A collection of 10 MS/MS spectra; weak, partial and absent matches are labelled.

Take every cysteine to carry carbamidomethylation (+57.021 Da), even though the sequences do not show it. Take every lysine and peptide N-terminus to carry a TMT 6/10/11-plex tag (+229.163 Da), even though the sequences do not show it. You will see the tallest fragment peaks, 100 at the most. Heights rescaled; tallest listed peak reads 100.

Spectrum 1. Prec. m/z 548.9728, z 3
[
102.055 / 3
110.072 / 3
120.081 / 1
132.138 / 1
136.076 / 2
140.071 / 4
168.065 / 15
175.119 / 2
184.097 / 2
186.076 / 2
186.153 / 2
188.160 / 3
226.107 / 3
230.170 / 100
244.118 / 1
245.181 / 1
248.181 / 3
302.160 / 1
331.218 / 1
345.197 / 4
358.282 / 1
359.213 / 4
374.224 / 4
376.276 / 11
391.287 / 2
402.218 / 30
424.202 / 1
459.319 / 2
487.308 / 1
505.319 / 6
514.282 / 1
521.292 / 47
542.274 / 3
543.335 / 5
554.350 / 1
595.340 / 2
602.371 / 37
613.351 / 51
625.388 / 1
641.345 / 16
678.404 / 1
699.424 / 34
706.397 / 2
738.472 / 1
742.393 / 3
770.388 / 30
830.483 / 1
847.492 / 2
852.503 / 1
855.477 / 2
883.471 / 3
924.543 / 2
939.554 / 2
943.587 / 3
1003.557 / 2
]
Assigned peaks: none
Rank 1: not identified

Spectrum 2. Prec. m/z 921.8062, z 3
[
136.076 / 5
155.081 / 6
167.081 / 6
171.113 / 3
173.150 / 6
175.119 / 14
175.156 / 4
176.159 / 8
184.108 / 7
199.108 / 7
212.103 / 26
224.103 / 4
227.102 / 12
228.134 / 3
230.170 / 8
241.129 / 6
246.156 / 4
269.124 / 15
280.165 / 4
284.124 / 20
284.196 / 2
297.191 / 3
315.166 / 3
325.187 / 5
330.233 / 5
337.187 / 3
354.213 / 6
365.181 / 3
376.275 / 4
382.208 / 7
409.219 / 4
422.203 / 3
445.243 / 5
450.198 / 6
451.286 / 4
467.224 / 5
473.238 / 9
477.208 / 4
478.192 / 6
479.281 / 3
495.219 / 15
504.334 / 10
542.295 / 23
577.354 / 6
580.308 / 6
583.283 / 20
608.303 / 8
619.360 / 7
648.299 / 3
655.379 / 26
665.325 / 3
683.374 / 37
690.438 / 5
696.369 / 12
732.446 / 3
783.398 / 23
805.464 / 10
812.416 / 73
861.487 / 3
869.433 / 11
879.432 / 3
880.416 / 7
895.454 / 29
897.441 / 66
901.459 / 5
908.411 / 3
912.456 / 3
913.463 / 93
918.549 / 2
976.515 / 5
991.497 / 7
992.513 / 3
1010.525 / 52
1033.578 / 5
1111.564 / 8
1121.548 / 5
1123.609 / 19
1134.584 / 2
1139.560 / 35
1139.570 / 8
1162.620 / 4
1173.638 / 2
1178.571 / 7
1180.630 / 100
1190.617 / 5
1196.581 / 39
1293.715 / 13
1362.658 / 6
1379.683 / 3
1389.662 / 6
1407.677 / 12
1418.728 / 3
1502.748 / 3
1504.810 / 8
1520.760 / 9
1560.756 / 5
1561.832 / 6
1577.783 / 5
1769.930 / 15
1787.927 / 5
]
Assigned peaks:
m/z 136.076: Y immonium
m/z 175.119: y1
m/z 230.170: cleaved tag
m/z 246.156: y2
m/z 269.124: int(GPN)
m/z 284.124: int(PEG)
m/z 284.196: int(IGL)
m/z 315.166: int(INS)
m/z 325.187: int(PNI)
m/z 382.208: int(GPNI)
m/z 409.219: y3
m/z 473.238: b2-CH4SO
m/z 495.219: int(PEGPN)
m/z 583.283: y5
m/z 608.303: int(PEGPNI)
m/z 683.374: b4-CH4SO
m/z 696.369: y6
m/z 783.398: y7
m/z 879.432: y8-H2O
m/z 880.416: y8-NH3
m/z 897.441: y8
m/z 992.513: y9-H2O
m/z 1010.525: y9
m/z 1123.609: y10
m/z 1162.620: y11-H2O
m/z 1180.630: y11
m/z 1293.715: y12
m/z 1504.810: y14
m/z 1561.832: y15
m/z 1769.930: y17-H2O
m/z 1787.927: y17
Rank 1: M[Oxidation]CPIQTPEGPNIGLINSLSSYAR
Confidence: confident
Other possibilities: none close

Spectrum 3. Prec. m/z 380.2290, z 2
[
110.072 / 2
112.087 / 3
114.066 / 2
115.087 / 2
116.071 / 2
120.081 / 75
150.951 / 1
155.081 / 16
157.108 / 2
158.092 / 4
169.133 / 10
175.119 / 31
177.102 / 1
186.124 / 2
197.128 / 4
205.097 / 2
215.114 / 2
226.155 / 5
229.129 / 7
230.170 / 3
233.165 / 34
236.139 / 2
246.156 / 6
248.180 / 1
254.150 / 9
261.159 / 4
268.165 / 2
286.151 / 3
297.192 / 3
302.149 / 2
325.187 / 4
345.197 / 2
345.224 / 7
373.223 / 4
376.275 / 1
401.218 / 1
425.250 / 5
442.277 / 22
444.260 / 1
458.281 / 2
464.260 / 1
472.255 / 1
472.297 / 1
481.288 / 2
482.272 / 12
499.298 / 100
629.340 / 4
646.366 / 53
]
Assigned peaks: none
Rank 1: unidentified

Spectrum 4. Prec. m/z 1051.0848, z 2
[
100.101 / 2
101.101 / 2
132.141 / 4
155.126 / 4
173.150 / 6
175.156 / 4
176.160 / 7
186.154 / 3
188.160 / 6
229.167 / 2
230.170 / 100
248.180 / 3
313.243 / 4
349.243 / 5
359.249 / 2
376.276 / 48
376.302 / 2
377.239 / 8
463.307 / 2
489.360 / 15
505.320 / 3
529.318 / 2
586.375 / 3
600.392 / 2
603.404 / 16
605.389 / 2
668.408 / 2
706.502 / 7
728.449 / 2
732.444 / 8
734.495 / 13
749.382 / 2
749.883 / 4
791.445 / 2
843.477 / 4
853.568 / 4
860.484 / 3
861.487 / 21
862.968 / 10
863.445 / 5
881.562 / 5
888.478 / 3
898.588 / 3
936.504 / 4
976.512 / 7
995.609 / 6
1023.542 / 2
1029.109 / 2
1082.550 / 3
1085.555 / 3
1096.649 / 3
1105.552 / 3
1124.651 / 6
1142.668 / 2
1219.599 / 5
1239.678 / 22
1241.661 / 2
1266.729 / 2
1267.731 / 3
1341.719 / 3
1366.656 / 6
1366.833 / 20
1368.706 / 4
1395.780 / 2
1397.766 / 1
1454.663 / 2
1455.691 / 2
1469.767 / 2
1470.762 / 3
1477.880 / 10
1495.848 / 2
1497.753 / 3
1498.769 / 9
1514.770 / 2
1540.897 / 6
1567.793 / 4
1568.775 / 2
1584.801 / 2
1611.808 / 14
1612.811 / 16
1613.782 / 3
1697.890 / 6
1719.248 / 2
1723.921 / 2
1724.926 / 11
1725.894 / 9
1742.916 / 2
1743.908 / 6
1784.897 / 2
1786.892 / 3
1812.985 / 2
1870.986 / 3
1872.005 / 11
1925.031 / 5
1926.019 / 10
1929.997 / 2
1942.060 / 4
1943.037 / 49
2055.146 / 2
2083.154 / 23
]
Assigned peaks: none
Rank 1: unassigned

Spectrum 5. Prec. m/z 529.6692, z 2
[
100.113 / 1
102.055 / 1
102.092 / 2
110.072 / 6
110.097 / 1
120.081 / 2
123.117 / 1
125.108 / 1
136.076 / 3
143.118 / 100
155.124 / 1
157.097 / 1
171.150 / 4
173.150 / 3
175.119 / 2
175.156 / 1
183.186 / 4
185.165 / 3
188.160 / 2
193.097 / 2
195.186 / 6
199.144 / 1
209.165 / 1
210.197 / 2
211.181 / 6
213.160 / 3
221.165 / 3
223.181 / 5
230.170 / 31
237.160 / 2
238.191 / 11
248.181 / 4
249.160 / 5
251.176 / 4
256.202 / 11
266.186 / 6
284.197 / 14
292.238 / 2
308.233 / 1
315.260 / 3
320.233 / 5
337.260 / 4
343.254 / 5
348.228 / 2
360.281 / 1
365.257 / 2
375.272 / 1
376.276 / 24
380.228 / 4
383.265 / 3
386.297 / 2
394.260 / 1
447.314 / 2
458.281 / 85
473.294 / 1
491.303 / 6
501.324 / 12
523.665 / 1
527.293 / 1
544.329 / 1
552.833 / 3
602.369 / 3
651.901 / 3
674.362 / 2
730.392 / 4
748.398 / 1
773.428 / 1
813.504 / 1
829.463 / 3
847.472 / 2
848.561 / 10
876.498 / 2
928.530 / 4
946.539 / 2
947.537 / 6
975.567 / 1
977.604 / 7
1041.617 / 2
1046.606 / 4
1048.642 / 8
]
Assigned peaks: none
Rank 1: unidentified

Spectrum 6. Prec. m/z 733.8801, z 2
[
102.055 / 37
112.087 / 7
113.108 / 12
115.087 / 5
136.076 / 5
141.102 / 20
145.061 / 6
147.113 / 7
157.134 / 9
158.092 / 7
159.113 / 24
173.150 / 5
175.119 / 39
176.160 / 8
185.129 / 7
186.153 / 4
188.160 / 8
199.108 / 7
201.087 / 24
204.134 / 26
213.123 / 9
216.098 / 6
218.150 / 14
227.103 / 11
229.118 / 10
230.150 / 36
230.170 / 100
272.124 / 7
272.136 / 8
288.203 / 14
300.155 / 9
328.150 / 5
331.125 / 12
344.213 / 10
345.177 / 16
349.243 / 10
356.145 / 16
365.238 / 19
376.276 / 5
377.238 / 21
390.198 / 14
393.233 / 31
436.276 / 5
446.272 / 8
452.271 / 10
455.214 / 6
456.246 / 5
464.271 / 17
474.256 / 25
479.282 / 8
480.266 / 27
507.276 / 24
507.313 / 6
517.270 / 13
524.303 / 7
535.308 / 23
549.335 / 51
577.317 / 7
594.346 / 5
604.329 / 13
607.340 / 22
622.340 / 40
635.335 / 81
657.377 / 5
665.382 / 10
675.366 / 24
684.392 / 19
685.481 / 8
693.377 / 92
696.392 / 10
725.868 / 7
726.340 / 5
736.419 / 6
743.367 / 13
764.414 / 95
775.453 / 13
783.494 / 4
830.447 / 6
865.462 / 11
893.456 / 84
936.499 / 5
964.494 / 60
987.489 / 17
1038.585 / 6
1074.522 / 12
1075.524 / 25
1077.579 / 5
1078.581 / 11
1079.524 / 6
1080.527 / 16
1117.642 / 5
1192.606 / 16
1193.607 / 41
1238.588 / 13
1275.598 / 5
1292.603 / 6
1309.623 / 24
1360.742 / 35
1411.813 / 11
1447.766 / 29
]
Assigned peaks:
m/z 102.055: E immonium
m/z 112.087: R-NH3 immonium
m/z 136.076: Y immonium
m/z 158.092: y1-NH3
m/z 175.119: y1
m/z 230.170: cleaved tag
m/z 272.136: y2-NH3
m/z 365.238: a1
m/z 393.233: b1
m/z 452.271: a2
m/z 480.266: b2
m/z 517.270: y4
m/z 577.317: b3
m/z 726.340: y6-NH3
m/z 743.367: y6
m/z 987.489: y8
m/z 1074.522: y9
m/z 1079.524: b7
m/z 1275.598: b9-NH3
Rank 1: YSPFPEEVNR
Confidence: probable
Other possibilities: none close

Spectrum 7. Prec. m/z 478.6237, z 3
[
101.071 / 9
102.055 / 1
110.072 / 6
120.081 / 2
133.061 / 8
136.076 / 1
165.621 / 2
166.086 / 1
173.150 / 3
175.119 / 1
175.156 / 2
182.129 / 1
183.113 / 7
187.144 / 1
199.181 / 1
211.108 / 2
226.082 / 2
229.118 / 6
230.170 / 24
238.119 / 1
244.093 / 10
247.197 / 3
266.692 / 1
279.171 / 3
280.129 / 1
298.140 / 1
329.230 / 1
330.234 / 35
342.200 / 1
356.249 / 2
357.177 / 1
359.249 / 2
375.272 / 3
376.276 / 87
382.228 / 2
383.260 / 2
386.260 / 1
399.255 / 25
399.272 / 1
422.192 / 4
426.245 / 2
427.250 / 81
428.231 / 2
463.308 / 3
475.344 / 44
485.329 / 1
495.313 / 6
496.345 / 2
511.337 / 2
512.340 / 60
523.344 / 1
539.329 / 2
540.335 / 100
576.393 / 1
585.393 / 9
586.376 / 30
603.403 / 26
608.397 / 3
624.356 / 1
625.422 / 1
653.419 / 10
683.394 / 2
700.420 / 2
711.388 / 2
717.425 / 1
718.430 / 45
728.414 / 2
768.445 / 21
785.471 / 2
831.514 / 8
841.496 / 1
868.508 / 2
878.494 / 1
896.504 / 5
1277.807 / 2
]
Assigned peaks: none
Rank 1: no reliable match

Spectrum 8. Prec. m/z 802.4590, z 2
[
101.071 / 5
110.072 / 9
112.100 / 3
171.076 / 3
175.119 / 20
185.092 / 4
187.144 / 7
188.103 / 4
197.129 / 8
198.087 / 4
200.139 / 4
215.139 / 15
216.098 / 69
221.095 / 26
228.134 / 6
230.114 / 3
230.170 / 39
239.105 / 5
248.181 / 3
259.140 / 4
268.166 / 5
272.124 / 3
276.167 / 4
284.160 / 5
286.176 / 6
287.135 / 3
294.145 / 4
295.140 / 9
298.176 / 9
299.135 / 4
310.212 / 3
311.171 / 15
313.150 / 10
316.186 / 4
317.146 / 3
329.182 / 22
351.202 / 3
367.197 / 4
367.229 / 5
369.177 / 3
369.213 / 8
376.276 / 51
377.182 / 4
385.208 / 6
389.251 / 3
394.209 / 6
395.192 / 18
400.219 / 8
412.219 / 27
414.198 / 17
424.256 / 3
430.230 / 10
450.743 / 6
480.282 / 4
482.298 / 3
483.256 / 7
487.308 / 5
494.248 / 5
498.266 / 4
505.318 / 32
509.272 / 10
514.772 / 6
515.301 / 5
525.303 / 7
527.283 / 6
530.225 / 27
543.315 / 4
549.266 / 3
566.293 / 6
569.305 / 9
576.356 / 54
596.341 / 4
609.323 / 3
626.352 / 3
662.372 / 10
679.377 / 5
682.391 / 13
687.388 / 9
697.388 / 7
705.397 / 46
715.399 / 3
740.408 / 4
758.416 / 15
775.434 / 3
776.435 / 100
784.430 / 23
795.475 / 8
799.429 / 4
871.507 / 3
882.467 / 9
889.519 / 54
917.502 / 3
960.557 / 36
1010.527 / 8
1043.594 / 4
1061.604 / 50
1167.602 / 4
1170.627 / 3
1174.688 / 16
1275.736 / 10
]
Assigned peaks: none
Rank 1: no reliable match

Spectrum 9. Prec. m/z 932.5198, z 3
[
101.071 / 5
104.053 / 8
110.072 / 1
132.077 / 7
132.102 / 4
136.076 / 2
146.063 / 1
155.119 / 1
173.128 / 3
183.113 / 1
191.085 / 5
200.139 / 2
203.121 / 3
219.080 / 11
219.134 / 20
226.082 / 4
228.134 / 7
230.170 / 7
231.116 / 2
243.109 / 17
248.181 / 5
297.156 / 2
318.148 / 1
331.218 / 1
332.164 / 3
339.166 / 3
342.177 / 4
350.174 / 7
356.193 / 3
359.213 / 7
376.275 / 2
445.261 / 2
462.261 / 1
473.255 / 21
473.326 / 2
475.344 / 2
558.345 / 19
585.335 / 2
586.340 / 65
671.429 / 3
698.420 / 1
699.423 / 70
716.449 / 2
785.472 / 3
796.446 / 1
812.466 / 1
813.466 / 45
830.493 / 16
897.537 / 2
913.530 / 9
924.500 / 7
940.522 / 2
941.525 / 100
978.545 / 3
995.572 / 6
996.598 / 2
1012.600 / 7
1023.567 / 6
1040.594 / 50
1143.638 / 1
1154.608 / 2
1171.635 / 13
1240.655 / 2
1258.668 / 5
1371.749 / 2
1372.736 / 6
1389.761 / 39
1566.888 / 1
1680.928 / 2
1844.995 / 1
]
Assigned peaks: none
Rank 1: no peptide assigned

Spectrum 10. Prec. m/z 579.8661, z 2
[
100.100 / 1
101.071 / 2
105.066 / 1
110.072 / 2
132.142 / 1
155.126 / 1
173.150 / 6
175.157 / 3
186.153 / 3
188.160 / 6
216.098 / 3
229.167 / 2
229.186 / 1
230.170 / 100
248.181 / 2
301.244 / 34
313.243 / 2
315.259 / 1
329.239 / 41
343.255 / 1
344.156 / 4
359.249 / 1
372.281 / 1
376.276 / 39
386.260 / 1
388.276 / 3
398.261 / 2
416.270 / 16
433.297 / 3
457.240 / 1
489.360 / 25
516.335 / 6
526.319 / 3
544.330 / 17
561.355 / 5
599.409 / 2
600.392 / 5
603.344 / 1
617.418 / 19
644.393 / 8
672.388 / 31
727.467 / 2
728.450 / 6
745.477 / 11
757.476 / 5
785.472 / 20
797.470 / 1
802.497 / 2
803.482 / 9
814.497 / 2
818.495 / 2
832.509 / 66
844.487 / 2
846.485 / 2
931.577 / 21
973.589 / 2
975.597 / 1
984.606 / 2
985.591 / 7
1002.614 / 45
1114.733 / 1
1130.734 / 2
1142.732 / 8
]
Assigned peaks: none
Rank 1: not identified

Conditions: The specimen is from Staphylococcus aureus. The protease used was trypsin. Data were collected on Q Exactive.